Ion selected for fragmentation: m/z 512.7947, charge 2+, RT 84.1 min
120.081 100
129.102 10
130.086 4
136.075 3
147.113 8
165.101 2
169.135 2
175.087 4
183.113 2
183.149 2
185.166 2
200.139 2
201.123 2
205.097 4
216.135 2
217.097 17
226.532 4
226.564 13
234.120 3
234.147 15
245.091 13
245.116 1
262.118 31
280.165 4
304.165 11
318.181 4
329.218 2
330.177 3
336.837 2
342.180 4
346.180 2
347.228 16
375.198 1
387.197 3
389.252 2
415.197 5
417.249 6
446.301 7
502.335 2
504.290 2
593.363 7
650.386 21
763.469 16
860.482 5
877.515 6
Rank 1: FNLGFVLSK - 0.99
Modified residues: none
Calculated monoisotopic mass: 1023.5753 Da
Intensity explained: 78%
Protein: Outer membrane protein beta-barrel domain-containing protein (CBS1_04735, A0ABX5QRK0)
Residues: 175-183
Measured neutral mass: 1023.575 Da
Order taken from the database: none
Peaks accounted for:
immonium F: 120.081
y1-H2O: 129.102
y1-NH3: 130.086
y1: 147.113
internal LS-H2O: 183.113
internal LS: 201.123
internal GF: 205.097
y2-H2O: 216.135
a2: 234.120
y2: 234.147
b2-NH3: 245.091
b2: 262.118
internal GFV: 304.165
internal LGF: 318.181
y3-H2O: 329.218
y3: 347.228
b3: 375.198
b4-NH3: 415.197
internal LGFV: 417.249
y4: 446.301
y5: 593.363
y6: 650.386
y7: 763.469
y8: 877.515

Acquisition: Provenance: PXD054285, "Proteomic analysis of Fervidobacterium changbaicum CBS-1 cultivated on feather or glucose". The sample is from Fervidobacterium changbaicum. Recorded for this sample: strain: CBS-1; genome: CP026721. Enzyme: trypsin. Measurements were performed with Orbitrap Exploris 480 as the instrument.